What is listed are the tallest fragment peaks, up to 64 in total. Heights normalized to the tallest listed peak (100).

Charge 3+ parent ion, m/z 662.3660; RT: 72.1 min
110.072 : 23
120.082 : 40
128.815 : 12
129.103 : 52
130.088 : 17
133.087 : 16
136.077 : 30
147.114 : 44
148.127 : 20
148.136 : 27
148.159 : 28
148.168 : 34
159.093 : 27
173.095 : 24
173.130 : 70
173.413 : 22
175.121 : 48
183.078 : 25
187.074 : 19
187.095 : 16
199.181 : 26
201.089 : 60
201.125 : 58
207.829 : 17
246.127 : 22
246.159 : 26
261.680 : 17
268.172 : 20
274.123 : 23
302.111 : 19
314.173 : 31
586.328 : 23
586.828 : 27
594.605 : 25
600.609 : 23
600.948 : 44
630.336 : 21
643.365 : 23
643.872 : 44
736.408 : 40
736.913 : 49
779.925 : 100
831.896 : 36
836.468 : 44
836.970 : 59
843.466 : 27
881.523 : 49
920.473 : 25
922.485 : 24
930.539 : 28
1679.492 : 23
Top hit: EAIISWLNQGVKPSDTVK
Match confidence: probable, 90%
Modified residues: none; Chemical formula: C89H145N23O28; Matched intensity: 39%; Cleavages seen: 8 of 17; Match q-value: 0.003; Observed mass: 1984.076 Da; Residues whose order the peaks leave open: E1-A2, N8-Q9, G10-V17
What each peak is:
779.925 → y14(2+)
201.089 → b2
836.970 → y15(2+)+i
129.103 → y1-18
736.913 → y13(2+)+i
836.468 → y15(2+)
147.114 → y1
736.408 → y13(2+)
314.173 → b3
930.539 → y9
586.828 → y11(2+)
159.093 → Imm-W
183.078 → b2-18
173.095 → a2
643.365 → y12(2+)
130.088 → y1-17

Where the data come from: Enzyme: trypsin. The mass spectrometer used was Orbitrap Fusion, with HCD as the fragmentation method.